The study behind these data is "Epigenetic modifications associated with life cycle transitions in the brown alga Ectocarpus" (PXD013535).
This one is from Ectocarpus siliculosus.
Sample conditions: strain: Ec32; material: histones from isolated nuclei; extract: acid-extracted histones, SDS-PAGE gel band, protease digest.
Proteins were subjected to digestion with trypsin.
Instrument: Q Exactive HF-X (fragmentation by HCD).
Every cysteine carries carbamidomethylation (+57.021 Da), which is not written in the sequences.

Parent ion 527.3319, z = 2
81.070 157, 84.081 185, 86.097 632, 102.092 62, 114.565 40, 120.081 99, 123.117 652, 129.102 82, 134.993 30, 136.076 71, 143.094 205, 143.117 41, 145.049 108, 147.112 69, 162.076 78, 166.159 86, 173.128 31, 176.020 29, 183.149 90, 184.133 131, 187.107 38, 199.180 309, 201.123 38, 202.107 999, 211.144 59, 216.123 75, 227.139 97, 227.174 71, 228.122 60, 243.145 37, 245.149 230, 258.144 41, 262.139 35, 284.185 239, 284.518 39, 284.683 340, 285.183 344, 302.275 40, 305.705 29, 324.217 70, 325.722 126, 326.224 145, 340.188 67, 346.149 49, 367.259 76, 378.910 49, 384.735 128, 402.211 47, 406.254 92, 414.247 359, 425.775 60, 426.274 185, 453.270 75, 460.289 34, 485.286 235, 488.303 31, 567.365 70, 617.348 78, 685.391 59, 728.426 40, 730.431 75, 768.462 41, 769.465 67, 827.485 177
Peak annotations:
147.112  y1
262.139  y2
488.303  y4
617.348  y5
730.431  y6
827.485  y7
414.247  y7^2
227.174  b2
129.102  y1-H2O
199.180  a2
340.188  internal-PLE
453.270  internal-LPLE
84.081  imm K-NH3
86.097  imm L/I
What it could be:
  LLPLELIDK (99%)
Molecular formula: C50H88N10O14
Explained intensity: 27%
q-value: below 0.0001
Source protein: U6 snRNA-associated Sm-like protein LSm5 (Lsm5, D8LJI3)
Position in protein: 5-13
Species: Ectocarpus siliculosus
Order taken from the database: none